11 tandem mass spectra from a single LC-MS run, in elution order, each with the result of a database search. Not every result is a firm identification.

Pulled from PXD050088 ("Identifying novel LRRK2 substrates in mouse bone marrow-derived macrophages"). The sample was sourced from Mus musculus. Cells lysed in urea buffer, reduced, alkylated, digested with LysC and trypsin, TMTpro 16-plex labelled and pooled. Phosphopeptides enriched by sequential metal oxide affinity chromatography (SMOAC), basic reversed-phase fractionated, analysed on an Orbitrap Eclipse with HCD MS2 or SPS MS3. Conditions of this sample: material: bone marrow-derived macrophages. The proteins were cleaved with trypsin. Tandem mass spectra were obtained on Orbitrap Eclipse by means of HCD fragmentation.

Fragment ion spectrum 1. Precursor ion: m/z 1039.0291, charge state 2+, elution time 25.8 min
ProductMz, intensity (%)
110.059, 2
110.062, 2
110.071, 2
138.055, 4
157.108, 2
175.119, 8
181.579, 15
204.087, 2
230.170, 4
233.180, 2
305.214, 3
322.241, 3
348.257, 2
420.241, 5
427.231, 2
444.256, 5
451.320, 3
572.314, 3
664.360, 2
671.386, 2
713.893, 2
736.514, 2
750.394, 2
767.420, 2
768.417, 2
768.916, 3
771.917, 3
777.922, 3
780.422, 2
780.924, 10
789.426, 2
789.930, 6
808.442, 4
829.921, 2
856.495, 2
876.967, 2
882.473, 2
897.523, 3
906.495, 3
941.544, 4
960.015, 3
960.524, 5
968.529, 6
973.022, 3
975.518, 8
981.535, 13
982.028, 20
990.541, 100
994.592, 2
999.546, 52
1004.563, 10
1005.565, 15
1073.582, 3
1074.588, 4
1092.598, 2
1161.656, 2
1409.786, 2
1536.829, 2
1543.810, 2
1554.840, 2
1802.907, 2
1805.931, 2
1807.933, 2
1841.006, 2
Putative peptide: (tmtpro)-DTTQRS(ph)PVHVQPTAR - 0.99
Theoretical neutral mass: 2076.0438 Da
Peak assignments: 1004.563: y9; 975.518: b6-98; 175.119: y1; 444.256: y4; 420.241: b1; 808.442: y7; 906.495: b5; 305.214: intact tag; 1073.582: y10-98; 572.314: y5; 768.916: b11-98(2+) iso1; 671.386: y6; 157.108: y1-18; 427.231: y4-17; 780.422: y14-98(2+); 110.071: imm H; 768.417: b11-98(2+); 750.394: b4

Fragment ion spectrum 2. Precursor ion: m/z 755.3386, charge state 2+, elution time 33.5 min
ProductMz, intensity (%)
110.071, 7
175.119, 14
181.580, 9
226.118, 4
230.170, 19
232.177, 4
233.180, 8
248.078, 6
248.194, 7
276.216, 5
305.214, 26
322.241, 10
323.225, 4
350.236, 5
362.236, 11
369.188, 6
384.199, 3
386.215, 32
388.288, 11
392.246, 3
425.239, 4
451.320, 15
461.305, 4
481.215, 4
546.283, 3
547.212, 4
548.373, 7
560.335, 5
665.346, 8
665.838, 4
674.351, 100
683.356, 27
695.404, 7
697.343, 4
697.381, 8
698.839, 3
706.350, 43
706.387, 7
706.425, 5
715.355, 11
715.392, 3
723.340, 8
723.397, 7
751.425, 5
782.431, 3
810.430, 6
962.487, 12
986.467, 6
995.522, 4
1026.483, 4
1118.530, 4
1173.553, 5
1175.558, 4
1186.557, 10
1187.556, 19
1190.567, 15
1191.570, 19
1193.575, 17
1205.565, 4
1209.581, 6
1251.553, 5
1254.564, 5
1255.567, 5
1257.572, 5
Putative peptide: (tmtpro)-GPTYSM(ox)S(ph)PNR - 0.98
Theoretical neutral mass: 1508.6655 Da
Peak assignments: 706.350: p-98(2+); 386.215: y3; 305.214: intact tag; 175.119: y1; 362.236: b1; 723.340: p-64(2+); 695.404: a4; 723.397: b4; 369.188: y3-17; 810.430: b5; 560.335: b3; 1026.483: b7-98; 782.431: a5

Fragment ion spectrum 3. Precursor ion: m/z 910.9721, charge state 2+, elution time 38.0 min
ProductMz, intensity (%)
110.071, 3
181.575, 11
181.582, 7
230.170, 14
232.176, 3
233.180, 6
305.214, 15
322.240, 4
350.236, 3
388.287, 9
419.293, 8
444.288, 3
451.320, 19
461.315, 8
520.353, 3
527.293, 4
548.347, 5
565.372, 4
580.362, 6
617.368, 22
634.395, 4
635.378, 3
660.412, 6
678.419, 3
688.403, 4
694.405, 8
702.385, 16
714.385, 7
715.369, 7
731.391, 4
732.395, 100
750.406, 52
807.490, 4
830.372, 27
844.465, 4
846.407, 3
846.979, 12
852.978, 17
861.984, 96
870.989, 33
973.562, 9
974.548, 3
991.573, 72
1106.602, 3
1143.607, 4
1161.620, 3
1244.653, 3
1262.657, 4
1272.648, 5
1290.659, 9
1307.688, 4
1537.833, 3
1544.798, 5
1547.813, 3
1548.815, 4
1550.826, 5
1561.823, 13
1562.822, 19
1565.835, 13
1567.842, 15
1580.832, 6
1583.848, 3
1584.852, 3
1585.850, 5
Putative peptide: (tmtpro)-RSS(ph)DPSLNEK(tmtpro) - 0.95
Theoretical neutral mass: 1819.9326 Da
Peak assignments: 732.395: b4-98; 861.984: p-98(2+); 991.573: y6; 830.372: b4; 617.368: b3-98; 451.320: y1; 305.214: intact tag; 973.562: y6-18; 694.405: y3; 461.315: b1; 580.362: y2; 1272.648: b9-98; 548.347: b2; 1143.607: b8-98; 807.490: y4; 1262.657: y9-98; 974.548: y6-17; 520.353: a2; 1106.602: y7

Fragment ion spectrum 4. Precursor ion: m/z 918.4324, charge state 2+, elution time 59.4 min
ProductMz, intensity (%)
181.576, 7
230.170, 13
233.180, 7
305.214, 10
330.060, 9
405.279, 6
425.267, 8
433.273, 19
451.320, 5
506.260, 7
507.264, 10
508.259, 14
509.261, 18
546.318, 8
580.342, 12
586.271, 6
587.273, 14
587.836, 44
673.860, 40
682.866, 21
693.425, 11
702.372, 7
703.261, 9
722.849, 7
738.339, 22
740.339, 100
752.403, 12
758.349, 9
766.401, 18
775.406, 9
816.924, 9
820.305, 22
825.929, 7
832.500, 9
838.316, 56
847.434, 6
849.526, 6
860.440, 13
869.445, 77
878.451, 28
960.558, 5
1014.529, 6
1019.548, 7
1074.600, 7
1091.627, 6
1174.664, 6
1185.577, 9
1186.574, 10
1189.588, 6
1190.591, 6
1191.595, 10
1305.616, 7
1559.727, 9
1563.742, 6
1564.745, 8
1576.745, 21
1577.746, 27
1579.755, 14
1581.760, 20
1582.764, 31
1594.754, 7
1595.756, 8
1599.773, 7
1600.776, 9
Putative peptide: (tmtpro)-QFLRQNT(ph)GDGQTS - 0.99
Theoretical neutral mass: 1834.8535 Da
Peak assignments: 869.445: p-98(2+); 587.836: b7-98(2+); 673.860: b9-98(2+); 433.273: b1; 766.401: b11-98(2+); 580.342: b2; 693.425: b3; 305.214: intact tag; 832.500: b4-17; 816.924: b12-98(2+); 546.318: b6(2+); 1074.600: b6-17; 1305.616: y12-98; 722.849: b9(2+); 702.372: b10-98(2+); 1091.627: b6; 849.526: b4; 1174.664: b7-98; 405.279: a1; 960.558: b5-17

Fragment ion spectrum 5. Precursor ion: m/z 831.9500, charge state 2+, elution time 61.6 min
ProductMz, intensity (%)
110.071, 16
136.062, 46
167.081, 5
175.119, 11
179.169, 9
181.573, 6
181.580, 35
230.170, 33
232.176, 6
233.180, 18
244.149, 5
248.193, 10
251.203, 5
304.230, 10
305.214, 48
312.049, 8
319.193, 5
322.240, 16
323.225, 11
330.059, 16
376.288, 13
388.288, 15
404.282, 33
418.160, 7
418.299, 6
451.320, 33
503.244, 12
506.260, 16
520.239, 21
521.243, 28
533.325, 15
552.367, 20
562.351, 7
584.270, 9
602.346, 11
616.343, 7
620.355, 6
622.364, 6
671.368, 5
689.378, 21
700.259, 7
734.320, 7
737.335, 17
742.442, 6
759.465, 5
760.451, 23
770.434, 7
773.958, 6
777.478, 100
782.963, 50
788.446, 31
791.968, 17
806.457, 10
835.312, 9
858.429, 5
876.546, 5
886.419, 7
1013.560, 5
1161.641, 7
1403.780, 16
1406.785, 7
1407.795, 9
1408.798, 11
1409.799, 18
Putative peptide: (tmtpro)-VESS(ph)VPQTK(tmtpro) - 0.95
Theoretical neutral mass: 1661.8886 Da
Peak assignments: 777.478: y4; 782.963: p-98(2+); 305.214: intact tag; 404.282: b1; 451.320: y1; 788.446: b5-98; 760.451: y4-17; 689.378: b4-98; 552.367: y2; 533.325: b2; 376.288: a1; 602.346: b3-18; 1161.641: y8-98; 886.419: b5; 620.355: b3; 759.465: y4-18; 1013.560: b7-98; 858.429: a5; 876.546: y5

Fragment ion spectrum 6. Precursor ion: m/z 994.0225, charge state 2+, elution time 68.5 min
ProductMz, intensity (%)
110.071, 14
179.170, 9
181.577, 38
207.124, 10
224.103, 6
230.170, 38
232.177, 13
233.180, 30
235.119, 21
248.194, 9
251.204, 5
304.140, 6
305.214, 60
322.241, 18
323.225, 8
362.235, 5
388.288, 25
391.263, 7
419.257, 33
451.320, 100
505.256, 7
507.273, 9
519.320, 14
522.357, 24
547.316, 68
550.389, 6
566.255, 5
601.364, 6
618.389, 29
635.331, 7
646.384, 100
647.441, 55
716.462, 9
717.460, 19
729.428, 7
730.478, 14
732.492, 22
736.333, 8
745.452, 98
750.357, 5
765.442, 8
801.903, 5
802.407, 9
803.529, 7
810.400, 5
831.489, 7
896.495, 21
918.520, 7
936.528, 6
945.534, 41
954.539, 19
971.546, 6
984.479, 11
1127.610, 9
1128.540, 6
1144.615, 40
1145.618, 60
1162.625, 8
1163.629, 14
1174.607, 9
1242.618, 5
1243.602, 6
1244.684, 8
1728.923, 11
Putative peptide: (tmtpro)-NQVVPESDS(ph)PVK(tmtpro) - 0.98
Theoretical neutral mass: 1986.0320 Da
Peak assignments: 646.384: b3; 451.320: y1; 745.452: b4; 547.316: b2; 305.214: intact tag; 647.441: y3; 1144.615: y8-98; 419.257: b1; 618.389: a3; 717.460: a4; 519.320: a2; 716.462: y4-98; 918.520: y6-98; 831.489: y5-98; 391.263: a1; 971.546: b6; 550.389: y2

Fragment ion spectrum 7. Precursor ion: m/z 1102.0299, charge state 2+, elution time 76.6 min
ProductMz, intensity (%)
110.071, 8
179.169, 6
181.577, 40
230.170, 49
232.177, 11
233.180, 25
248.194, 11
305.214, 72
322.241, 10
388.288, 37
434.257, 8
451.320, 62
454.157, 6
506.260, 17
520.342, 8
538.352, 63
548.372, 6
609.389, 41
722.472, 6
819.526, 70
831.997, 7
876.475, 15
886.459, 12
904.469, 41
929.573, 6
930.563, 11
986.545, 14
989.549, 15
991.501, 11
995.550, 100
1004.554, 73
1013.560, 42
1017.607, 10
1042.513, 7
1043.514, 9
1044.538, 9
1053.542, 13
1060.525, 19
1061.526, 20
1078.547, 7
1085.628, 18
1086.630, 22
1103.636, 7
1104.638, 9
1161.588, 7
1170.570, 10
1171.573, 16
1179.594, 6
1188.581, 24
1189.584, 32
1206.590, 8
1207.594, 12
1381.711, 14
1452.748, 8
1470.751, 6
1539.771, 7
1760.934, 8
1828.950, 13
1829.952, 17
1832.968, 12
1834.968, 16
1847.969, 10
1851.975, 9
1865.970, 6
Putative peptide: (ac)-S(ph)ESGSK(tmtpro)SS(ph)QPLASK(tmtpro) - 0.70 / (ac)-SES(ph)GSK(tmtpro)SS(ph)QPLASK(tmtpro) - 0.15 / (ac)-SESGS(ph)K(tmtpro)SS(ph)QPLASK(tmtpro) - 0.05
These differ only in where the modification sits.
Peak assignments for the leading candidate: 305.214: intact tag; 819.526: y5; 538.352: y2; 451.320: y1; 904.469: b6-98; 609.389: y3; 930.563: y6-17; 991.501: b7-98; 1847.969: y12-17; 1104.638: y8-98 iso1; 1760.934: y11-17; 520.342: y2-18; 1103.636: y8-98; 722.472: y4; 929.573: y6-18

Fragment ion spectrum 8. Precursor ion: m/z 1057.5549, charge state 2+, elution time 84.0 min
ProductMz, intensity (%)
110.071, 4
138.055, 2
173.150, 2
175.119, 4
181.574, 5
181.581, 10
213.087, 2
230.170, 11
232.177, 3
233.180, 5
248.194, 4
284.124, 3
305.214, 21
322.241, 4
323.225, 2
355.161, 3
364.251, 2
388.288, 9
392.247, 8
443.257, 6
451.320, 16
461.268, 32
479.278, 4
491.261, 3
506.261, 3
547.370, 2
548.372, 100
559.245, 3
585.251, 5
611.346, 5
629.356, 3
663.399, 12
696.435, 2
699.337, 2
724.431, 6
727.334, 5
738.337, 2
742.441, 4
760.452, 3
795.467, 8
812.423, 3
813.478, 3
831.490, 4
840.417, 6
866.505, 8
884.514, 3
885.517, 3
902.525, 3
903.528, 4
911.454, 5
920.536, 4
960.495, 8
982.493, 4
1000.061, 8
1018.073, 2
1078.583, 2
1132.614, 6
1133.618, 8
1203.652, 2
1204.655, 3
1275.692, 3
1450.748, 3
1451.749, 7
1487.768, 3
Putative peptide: (tmtpro)-SS(ph)PALAAPDASVDPK(tmtpro) - 0.99
Theoretical neutral mass: 2113.0953 Da
Peak assignments: 548.372: y2; 461.268: b2-98; 305.214: intact tag; 451.320: y1; 663.399: y3; 392.247: b1; 840.417: b5; 1132.614: y8; 727.334: b4; 585.251: internal PDASVD; 911.454: b6; 982.493: b7; 831.490: y5-18; 920.536: y6; 742.441: b5-98; 812.423: a5; 813.478: b6-98; 629.356: b4-98; 885.517: b7-98 iso1; 884.514: b7-98; 1204.655: y9 iso1; 284.124: internal APD; 902.525: y6-18; 559.245: b2; 355.161: internal AAPD; 699.337: a4; 364.251: a1; 213.087: internal PD; 1203.652: y9

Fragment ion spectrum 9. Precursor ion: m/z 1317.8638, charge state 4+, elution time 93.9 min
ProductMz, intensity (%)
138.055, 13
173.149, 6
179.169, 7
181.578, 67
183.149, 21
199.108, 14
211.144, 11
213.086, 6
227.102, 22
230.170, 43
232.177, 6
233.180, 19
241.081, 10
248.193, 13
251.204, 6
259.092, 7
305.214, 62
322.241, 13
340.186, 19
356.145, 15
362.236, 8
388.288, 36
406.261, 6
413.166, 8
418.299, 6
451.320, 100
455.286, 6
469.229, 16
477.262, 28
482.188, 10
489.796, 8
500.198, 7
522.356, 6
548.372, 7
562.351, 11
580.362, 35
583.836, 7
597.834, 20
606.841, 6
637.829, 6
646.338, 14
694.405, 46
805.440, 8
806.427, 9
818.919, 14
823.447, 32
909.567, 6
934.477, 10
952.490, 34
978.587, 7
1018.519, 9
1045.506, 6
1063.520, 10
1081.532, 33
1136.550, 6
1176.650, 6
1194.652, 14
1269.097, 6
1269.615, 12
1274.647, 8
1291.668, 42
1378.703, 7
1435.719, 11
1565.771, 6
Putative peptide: (tmtpro)-GDK(tmtpro)S(ph)SEPTEDVETK(tmtpro)EIEEGDT(ph)EPEEGSPLEEENEK(tmtpro) - 0.35 / (tmtpro)-GDK(tmtpro)S(ph)SEPTEDVET(ph)K(tmtpro)EIEEGDTEPEEGSPLEEENEK(tmtpro) - 0.35
These differ only in where the modification sits.
Peak assignments for the leading candidate: 451.320: y1; 305.214: intact tag; 694.405: y3; 1291.668: y8; 580.362: y2; 952.490: y5; 1081.532: y6; 823.447: y4; 477.262: b2; 227.102: internal EP; 183.149: internal PL-28; 597.834: b6-98(2+); 340.186: internal PLE; 469.229: internal PLEE; 356.145: internal EPE; 199.108: internal PT; 818.919: b10-98(2+); 646.338: y8(2+); 1194.652: b6-98; 1435.719: y10; 562.351: y2-18; 211.144: internal PL; 1063.520: y6-18; 241.081: internal EE-18; 934.477: y5-18; 806.427: y4-17; 413.166: internal PEEG; 805.440: y4-18; 489.796: b4-98(2+); 362.236: b1; 978.587: b4-98; 500.198: internal PEEGS; 259.092: internal EE; 1378.703: y9; 455.286: b3(2+); 909.567: b3

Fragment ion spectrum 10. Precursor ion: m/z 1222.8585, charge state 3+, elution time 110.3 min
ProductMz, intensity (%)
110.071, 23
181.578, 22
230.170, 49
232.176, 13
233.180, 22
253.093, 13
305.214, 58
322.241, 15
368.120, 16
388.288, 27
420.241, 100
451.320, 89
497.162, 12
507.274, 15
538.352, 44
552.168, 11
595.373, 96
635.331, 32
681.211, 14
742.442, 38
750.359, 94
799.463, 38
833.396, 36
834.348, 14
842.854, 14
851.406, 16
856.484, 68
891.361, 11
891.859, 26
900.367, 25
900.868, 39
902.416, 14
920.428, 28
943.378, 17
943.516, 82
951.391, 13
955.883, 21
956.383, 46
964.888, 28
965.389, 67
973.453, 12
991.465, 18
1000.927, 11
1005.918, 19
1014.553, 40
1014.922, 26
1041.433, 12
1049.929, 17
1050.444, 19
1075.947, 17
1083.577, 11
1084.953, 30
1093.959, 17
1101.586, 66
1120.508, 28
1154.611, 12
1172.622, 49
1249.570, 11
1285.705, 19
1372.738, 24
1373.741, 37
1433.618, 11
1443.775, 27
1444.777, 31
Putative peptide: (tmtpro)-DSQDTS(ph)AEQS(ph)DHDDEVASLASASGGFGSK(tmtpro) - 0.95
Theoretical neutral mass: 3665.5541 Da
Peak assignments: 420.241: b1; 595.373: y3; 750.359: b4; 451.320: y1; 943.516: y7; 856.484: y6; 1101.586: y9; 305.214: intact tag; 1172.622: y10; 538.352: y2; 1014.553: y8; 742.442: y4; 799.463: y5; 1373.741: y12 iso1; 833.396: b5-18; 635.331: b3; 1444.777: y13 iso1; 920.428: b6-98; 1120.508: b8-98; 1443.775: y13; 1372.738: y12; 110.071: imm H; 1285.705: y11; 991.465: b7-98; 851.406: b5; 368.120: internal DHD; 507.274: b2; 253.093: internal DH; 1154.611: y10-18; 497.162: internal HDDE; 1083.577: y9-18

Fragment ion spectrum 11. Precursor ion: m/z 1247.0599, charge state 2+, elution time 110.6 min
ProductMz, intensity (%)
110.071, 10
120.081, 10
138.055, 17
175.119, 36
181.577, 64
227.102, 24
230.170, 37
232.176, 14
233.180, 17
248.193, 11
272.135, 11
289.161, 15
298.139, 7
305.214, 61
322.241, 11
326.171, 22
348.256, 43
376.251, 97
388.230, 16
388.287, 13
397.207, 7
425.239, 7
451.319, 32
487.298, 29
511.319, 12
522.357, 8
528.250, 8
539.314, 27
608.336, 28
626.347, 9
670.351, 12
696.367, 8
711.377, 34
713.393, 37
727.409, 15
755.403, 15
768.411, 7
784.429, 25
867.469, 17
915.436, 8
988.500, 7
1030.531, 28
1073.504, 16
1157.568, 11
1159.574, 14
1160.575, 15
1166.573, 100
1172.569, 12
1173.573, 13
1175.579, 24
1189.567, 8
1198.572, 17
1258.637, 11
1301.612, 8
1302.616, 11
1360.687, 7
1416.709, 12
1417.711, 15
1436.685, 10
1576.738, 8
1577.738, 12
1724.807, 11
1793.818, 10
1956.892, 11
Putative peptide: (tmtpro)-AYS(ph)FC(cam)GTVEYM(ox)APEVVNR - 0.80 / (tmtpro)-AYSFC(cam)GT(ph)VEYM(ox)APEVVNR - 0.15
These differ only in where the modification sits.
Peak assignments for the leading candidate: 376.251: b1; 305.214: intact tag; 348.256: a1; 713.393: y6; 175.119: y1; 487.298: y4; 1030.531: y9-64; 608.336: b3-98; 539.314: b2; 784.429: y7; 326.171: internal PEV; 867.469: y8-64; 1073.504: b7-98; 388.230: y3; 755.403: b4-98; 1160.575: y10-64 iso1; 1417.711: y13-64 iso1; 289.161: y2; 1159.574: y10-64; 1173.573: b8-98 iso1; 1172.569: b8-98; 511.319: a2; 1577.738: y14-64 iso1; 1416.709: y13-64; 1302.616: b9-98 iso1; 1258.637: y11-64; 272.135: y2-17; 120.081: imm F; 1576.738: y14-64; 696.367: y6-17; 915.436: b5-98; 1301.612: b9-98; 425.239: internal PEVV; 397.207: internal APEV; 298.139: internal APE